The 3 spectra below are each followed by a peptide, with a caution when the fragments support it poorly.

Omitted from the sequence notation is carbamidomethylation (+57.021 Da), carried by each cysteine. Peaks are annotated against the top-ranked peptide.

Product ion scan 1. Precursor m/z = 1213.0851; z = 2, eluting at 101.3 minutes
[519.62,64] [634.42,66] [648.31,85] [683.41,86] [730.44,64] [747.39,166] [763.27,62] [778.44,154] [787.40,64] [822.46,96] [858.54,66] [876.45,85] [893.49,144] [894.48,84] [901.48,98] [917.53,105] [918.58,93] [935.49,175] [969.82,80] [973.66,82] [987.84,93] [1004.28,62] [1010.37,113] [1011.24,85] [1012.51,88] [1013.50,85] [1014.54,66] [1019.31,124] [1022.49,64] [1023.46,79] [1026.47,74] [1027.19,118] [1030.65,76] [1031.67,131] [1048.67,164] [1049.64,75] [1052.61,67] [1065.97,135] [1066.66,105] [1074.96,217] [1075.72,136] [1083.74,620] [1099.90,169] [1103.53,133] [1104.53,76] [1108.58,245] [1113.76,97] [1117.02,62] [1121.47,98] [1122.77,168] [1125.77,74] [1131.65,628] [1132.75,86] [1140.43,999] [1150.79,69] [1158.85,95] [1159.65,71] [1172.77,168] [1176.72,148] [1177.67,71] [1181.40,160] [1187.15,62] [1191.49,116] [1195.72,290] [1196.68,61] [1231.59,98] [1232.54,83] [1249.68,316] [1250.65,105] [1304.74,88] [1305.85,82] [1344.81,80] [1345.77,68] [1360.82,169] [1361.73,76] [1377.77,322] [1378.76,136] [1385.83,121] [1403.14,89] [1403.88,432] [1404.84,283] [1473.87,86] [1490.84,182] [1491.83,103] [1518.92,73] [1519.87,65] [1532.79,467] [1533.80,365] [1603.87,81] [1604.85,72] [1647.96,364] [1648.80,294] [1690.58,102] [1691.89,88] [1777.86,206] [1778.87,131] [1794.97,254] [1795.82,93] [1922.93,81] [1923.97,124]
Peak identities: 648.31 is b5; 778.44 is y6; 822.46 is b7; 876.45 is y7-NH3; 893.49 is y7; 894.48 is y7 isotope; 917.53 is b8-H2O; 935.49 is b8; 1022.49 is y8; 1030.65 is b9-H2O; 1031.67 is b9-NH3; 1048.67 is b9; 1049.64 is b9 isotope; 1083.74 is b18++; 1099.90 is y18++; 1103.53 is y9-H2O; 1121.47 is y9; 1140.43 is b19++; 1176.72 is b10; 1177.67 is b10 isotope; 1249.68 is y10; 1250.65 is y10 isotope; 1304.74 is b11; 1305.85 is b11 isotope; 1377.77 is y11; 1378.76 is y11 isotope; 1385.83 is b12-H2O; 1403.88 is b12; 1404.84 is b12 isotope; 1490.84 is y12; 1491.83 is y12 isotope; 1532.79 is b13; 1533.80 is b13 isotope; 1603.87 is y13; 1604.85 is y13 isotope; 1647.96 is b14; 1648.80 is b14 isotope; 1777.86 is y15 or b15-NH3; 1794.97 is b15; 1795.82 is b15 isotope; 1922.93 is b16
Ranking:
- LNQYESSLIQKVEDM(ox)QNELQ [0.99]
Calculated monoisotopic mass: 2424.1479 Da; Matched intensity: 56%; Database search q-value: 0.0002; Protein: N5-carboxyaminoimidazole ribonucleotide mutase (purE, A0A0H3K7Y1); Protein's organism: Staphylococcus aureus; Precursor neutral mass: 2424.156 Da

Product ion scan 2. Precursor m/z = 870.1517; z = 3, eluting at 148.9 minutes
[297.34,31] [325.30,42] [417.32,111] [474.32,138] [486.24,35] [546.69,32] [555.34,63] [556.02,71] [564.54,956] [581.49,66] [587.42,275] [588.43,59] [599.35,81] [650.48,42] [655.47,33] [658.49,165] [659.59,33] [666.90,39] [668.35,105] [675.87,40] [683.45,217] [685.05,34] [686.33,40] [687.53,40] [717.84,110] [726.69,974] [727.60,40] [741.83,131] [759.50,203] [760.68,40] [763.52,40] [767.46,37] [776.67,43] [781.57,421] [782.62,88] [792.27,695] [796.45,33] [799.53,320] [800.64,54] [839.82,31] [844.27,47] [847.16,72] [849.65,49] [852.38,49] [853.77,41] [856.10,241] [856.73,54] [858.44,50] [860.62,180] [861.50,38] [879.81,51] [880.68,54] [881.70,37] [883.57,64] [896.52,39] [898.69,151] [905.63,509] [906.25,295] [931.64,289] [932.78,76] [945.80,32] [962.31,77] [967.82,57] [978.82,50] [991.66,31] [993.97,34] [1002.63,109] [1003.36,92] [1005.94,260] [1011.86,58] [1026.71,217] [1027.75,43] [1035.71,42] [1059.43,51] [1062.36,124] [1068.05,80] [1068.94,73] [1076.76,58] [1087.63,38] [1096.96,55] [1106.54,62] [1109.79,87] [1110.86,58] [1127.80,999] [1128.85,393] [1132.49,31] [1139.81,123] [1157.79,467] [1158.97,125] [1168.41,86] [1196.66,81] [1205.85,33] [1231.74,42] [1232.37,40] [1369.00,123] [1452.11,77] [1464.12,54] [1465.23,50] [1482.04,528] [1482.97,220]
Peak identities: 417.32 is y5; 474.32 is y6; 564.54 is y13++; 581.49 is b6-H2O; 587.42 is y7; 588.43 is y7 isotope; 599.35 is b6; 658.49 is y8; 659.59 is y8 isotope; 685.05 is b14++; 726.69 is y17++; 741.83 is b15++; 759.50 is y9; 760.68 is y9 isotope; 792.27 is y18++; 799.53 is b8; 800.64 is b8 isotope; 856.10 is y19++; 860.62 is y10; 861.50 is y10 isotope; 880.68 is b9-H2O; 881.70 is b9-H2O isotope; 898.69 is b9; 905.63 is y20++; 931.64 is y11; 932.78 is y11 isotope; 962.31 is y21++; 1002.63 is b21-H2O++; 1005.94 is y22++; 1026.71 is b10; 1027.75 is b10 isotope; 1062.36 is y23++; 1068.05 is b22++; 1109.79 is y13-H2O or y24-H2O++; 1127.80 is y13; 1128.85 is y13 isotope; 1139.81 is b11-H2O; 1157.79 is b11; 1158.97 is b11 isotope; 1231.74 is b27++; 1482.04 is b15; 1482.97 is b15 isotope
Ranking:
- GIDSLLSIVQMPGGIPVATTAIGAAGAK [0.50]
- GLDSLLSIVQMPGGIPVATTAIGAAGAK [0.50]
These differ only by I and L, which have the same mass.
Precursor neutral mass: 2607.433 Da

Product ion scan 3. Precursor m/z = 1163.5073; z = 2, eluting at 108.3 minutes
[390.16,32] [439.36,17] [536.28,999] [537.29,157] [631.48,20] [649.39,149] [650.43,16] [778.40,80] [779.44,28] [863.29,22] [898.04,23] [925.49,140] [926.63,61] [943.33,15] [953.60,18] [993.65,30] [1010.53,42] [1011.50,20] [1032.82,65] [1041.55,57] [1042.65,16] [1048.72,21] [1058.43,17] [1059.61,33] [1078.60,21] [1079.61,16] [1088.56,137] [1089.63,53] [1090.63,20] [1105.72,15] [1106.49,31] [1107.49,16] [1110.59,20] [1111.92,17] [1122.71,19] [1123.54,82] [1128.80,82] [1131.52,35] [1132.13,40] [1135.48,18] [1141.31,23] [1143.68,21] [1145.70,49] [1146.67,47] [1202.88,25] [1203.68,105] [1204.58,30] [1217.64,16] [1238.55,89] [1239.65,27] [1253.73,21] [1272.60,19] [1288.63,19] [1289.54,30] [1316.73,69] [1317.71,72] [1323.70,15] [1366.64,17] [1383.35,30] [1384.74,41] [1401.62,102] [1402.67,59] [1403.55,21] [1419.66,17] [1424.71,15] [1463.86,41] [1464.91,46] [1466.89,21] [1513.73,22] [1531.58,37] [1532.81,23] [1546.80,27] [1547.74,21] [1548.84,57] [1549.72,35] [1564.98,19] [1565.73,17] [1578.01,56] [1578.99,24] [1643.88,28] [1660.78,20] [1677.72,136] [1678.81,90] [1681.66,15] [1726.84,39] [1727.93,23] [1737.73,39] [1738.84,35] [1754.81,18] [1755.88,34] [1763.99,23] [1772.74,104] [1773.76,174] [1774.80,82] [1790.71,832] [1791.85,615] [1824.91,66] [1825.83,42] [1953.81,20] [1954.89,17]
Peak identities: 536.28 is y4; 537.29 is y4 isotope; 649.39 is y5; 650.43 is y5 isotope; 778.40 is y6; 779.44 is y6 isotope; 863.29 is b7; 925.49 is y7; 926.63 is y7 isotope; 1010.53 is b8; 1011.50 is b8 isotope; 1041.55 is y16++; 1088.56 is y8; 1089.63 is y8 isotope; 1106.49 is b9-NH3; 1107.49 is b9-NH3 isotope; 1123.54 is b9; 1203.68 is y9; 1204.58 is y9 isotope; 1238.55 is b10; 1239.65 is b10 isotope; 1316.73 is y10; 1317.71 is y10 isotope; 1401.62 is b11; 1402.67 is b11 isotope; 1463.86 is y11; 1464.91 is y11 isotope; 1531.58 is b12-NH3; 1677.72 is b13; 1678.81 is b13 isotope; 1737.73 is y13; 1738.84 is y13 isotope; 1772.74 is b14-H2O; 1773.76 is b14-NH3; 1774.80 is b14-NH3 isotope; 1790.71 is b14; 1791.85 is b14 isotope; 1824.91 is y14; 1825.83 is y14 isotope
Ranking:
- IMQESCNM(ox)LDYFEIPYEK [0.99]
Calculated monoisotopic mass: 2325.0003 Da; Matched intensity: 76%; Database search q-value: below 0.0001; Protein: N5-carboxyaminoimidazole ribonucleotide mutase (purE, A0A0H3K7Y1); Protein's organism: Staphylococcus aureus; Precursor neutral mass: 2325.000 Da

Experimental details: Species: Staphylococcus aureus subsp. aureus str. Newman. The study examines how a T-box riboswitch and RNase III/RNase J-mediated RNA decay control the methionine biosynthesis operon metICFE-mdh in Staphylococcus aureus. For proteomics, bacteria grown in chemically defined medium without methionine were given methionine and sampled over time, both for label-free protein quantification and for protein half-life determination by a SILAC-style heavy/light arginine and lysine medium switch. The protease used was trypsin. The data were collected using CID fragmentation. Fragment masses are of low resolution, good to about 0.5 m/z.